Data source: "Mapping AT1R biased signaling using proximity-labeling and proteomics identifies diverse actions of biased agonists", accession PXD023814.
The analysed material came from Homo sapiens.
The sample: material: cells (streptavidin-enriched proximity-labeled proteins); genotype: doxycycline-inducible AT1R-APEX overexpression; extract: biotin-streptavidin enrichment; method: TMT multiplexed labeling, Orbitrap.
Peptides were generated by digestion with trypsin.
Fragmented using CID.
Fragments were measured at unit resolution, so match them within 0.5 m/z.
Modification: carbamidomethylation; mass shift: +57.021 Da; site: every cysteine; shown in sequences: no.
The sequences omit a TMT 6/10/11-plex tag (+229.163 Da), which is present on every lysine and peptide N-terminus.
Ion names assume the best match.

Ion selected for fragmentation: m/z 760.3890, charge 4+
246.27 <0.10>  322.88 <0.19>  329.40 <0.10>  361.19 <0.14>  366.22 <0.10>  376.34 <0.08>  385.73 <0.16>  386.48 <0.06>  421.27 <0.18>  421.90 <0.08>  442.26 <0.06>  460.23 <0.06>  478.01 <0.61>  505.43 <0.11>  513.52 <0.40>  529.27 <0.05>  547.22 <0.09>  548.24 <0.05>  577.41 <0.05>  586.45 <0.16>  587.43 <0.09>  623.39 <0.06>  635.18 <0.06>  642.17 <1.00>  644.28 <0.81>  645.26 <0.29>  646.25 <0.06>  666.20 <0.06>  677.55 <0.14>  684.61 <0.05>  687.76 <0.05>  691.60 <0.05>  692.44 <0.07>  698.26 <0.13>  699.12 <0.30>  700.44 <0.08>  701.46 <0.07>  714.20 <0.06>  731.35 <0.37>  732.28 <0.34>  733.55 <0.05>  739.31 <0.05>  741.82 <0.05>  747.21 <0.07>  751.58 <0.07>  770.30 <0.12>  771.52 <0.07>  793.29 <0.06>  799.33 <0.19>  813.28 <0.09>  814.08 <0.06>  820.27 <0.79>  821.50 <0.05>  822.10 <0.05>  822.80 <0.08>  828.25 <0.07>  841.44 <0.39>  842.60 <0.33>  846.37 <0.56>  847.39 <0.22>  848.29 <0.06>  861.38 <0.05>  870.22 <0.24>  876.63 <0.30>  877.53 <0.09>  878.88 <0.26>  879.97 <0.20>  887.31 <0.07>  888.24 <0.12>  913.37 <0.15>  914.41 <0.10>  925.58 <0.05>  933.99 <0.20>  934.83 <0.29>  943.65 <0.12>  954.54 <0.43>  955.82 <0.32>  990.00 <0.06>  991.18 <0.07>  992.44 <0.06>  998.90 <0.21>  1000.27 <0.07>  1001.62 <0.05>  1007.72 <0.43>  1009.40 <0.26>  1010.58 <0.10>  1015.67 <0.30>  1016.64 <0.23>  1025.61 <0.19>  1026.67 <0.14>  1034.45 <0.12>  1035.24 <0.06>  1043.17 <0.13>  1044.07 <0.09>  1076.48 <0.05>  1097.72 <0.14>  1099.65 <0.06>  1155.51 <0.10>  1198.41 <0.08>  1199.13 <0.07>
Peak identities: 361.19 y3, 460.23 y4, 547.22 y5, 644.28 y6, 731.35 y7, 366.22 y7^2, 846.37 y8, 1009.40 y9, 505.43 y9^2, 822.80 y14^2, 878.88 y15^2, 943.65 y16^2, 1007.72 y17^2, 1043.17 y18^2, 1099.65 y19^2, 841.44 b6, 954.54 b7, 1025.61 b8, 820.27 b13^2, 876.63 b14^2, 933.99 b15^2, 1015.67 b16^2, 442.26 y4-H2O, 529.27 y5-H2O, 828.25 y8-H2O, 992.44 y9-NH3, 645.26 y6+i, 847.39 y8+i, 1010.58 y9+i, 1026.67 b8+i
Best hit: VEQIAAIAQELNELDYYDSPSVN[Deamidated]AR
Estimated probability: 0.90
Chemical formula: C130[13C]4H209N32[15N]O47; Bond coverage: 16 of 24; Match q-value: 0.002; Protein match: Alpha-actinin-1 (ACTN1, P12814); Position in protein: 451-475; Taxon: Homo sapiens; Observed mass: 3037.527 Da; Order taken from the database: V1-A6, N12-E13, N23-R25